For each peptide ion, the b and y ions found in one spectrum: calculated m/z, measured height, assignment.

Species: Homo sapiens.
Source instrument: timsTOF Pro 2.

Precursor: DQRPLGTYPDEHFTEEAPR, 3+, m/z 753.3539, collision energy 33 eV
466.235; 60.2 (b8^2)
472.251; 60.2 (y4)
493.738; 43.9 (y8^2)
558.259; 43.1 (y9^2)
601.294; 46.3 (y5)
636.796; 52.1 (b11^2)
664.299; 60.2 (y11^2)
667.352; 43.9 (b6)
702.342; 36.6 (y6)
705.326; 80.5 (b12^2)
768.400; 41.5 (b7)
778.860; 82.1 (b13^2)
849.410; 48.0 (y7)
931.463; 51.2 (b8)
958.427; 51.2 (b16^2)
993.945; 100.0 (b17^2)
1007.984; 48.0 (y17^2)
1115.512; 37.4 (y9)
1143.543; 53.7 (b10)
1272.585; 28.5 (b11)
1327.591; 35.0 (y11)

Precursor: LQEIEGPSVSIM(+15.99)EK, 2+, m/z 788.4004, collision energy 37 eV
242.150; 43.8 (b2)
371.193; 38.6 (b3)
423.191; 34.5 (y3)
484.277; 35.1 (b4)
536.275; 35.7 (y4)
613.319; 90.0 (b5)
623.307; 78.4 (y5)
670.341; 17.0 (b6)
722.375; 34.5 (y6)
906.460; 32.2 (y8)
953.494; 21.1 (b9)
963.482; 100.0 (y9)
1092.524; 17.5 (y10)
1205.608; 7.0 (y11)
1334.651; 21.6 (y12)

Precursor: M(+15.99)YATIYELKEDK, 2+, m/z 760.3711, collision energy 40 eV
311.106; 47.1 (b2)
382.143; 54.2 (b3)
391.182; 14.8 (y3)
483.191; 69.7 (b4)
519.277; 49.0 (y4)
596.275; 51.6 (b5)
632.361; 36.8 (y5)
759.338; 38.1 (b6)
761.404; 100.0 (y6)
888.381; 28.4 (b7)
924.467; 67.1 (y7)
1037.551; 33.5 (y8)
1129.560; 61.9 (b9)
1138.599; 42.6 (y9)
1209.636; 48.4 (y10)
1258.602; 18.1 (b10)
1373.629; 52.2 (b11)

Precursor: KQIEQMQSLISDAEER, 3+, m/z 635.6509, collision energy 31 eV
304.162; 53.9 (y2)
310.138; 35.1 (y5^2)
370.245; 55.5 (b3)
433.204; 55.0 (y3)
443.726; 65.4 (b7^2)
499.287; 28.3 (b4)
504.241; 51.9 (y4)
574.283; 51.9 (y10^2)
600.326; 5.2 (b10^2)
619.268; 36.6 (y5)
627.346; 46.6 (b5)
639.803; 39.8 (y11^2)
706.300; 100.0 (y6)
758.387; 47.1 (b6)
819.384; 57.6 (y7)
886.445; 36.6 (b7)
932.468; 48.2 (y8)
973.477; 6.3 (b8)
1019.500; 5.2 (y9)
1086.561; 30.9 (b9)
1147.559; 29.3 (y10)

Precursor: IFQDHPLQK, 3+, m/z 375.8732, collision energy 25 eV
275.171; 55.1 (y2)
388.255; 27.5 (y3)
433.230; 35.5 (y7^2)
485.308; 100.0 (y4)
490.253; 77.5 (b8^2)
506.764; 58.0 (y8^2)
622.367; 95.7 (y5)
737.394; 92.0 (y6)
738.357; 19.6 (b6)
851.441; 8.7 (b7)
865.453; 46.4 (y7)

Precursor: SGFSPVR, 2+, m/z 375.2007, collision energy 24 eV
292.129; 17.1 (b3)
371.240; 100.0 (y3)
379.161; 24.0 (b4)
458.272; 83.0 (y4)
605.341; 88.8 (y5)
662.362; 68.2 (y6)

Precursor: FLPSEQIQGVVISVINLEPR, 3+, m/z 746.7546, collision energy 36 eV
261.160; 68.6 (b2)
272.172; 34.3 (y2)
401.214; 51.2 (y3)
420.751; 39.0 (y7^2)
464.267; 100.0 (y8^2)
514.298; 27.9 (y4)
520.809; 27.9 (y9^2)
570.343; 54.1 (y10^2)
574.287; 24.4 (b5)
628.341; 61.6 (y5)
702.346; 37.2 (b6)
741.425; 56.4 (y6)
815.430; 5.8 (b7)
840.494; 44.8 (y7)
927.526; 65.7 (y8)
943.488; 13.4 (b8)
989.552; 44.8 (y18^2)
1000.510; 38.4 (b9)
1040.610; 37.2 (y9)
1099.578; 33.1 (b10)
1139.678; 15.7 (y10)
1198.647; 18.6 (b11)
1238.747; 6.4 (y11)
1295.768; 14.0 (y12)
1311.731; 5.8 (b12)

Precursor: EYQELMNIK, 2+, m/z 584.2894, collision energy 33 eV
260.197; 13.3 (y2)
293.113; 10.0 (b2)
374.240; 43.5 (y3)
421.172; 12.5 (b3)
505.280; 64.3 (y4)
550.214; 10.2 (b4)
618.364; 77.2 (y5)
663.298; 1.8 (b5)
747.407; 100.0 (y6)
794.339; 2.0 (b6)
875.466; 61.5 (y7)
908.382; 2.4 (b7)
1021.466; 3.5 (b8)
1038.529; 3.9 (y8)

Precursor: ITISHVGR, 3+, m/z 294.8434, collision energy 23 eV
232.140; 28.4 (y2)
331.209; 41.5 (y3)
468.268; 33.5 (y4)
555.300; 100.0 (y5)
668.384; 33.0 (y6)

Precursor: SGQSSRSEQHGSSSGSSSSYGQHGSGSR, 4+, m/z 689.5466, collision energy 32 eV
319.172; 36.2 (y3)
360.151; 32.8 (b4)
406.204; 47.5 (y4)
463.226; 48.6 (y5)
474.212; 48.6 (b9^2)
518.234; 88.1 (y10^2)
542.742; 39.6 (b10^2)
561.750; 55.9 (y11^2)
571.253; 100.0 (b11^2)
600.285; 40.1 (y6)
603.284; 27.1 (b6)
614.769; 53.1 (b12^2)
648.782; 42.9 (y13^2)
658.285; 35.0 (b13^2)
677.293; 33.3 (y14^2)
690.317; 31.6 (b7)
701.801; 44.1 (b14^2)
720.809; 35.6 (y15^2)
728.343; 42.9 (y7)
764.325; 33.3 (y16^2)
785.365; 36.2 (y8)
807.841; 45.2 (y17^2)
817.344; 66.1 (b17^2)
819.359; 28.2 (b8)
836.351; 35.0 (y18^2)
860.859; 72.9 (b18^2)
904.881; 32.8 (y19^2)
947.418; 42.9 (b9)
948.428; 36.2 (y9)
1014.418; 49.7 (b21^2)
1035.460; 13.0 (y10)
1078.447; 80.8 (b22^2)
1084.477; 26.6 (b10)
1122.492; 41.2 (y11)
1353.578; 15.8 (y14)

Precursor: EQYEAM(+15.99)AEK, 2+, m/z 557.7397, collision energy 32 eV
258.108; 19.7 (b2)
276.155; 34.4 (y2)
347.193; 28.6 (y3)
494.228; 27.5 (y4)
565.265; 100.0 (y5)
621.251; 12.5 (b5)
694.308; 34.9 (y6)
839.324; 13.4 (b7)
857.371; 43.4 (y7)
985.430; 13.0 (y8)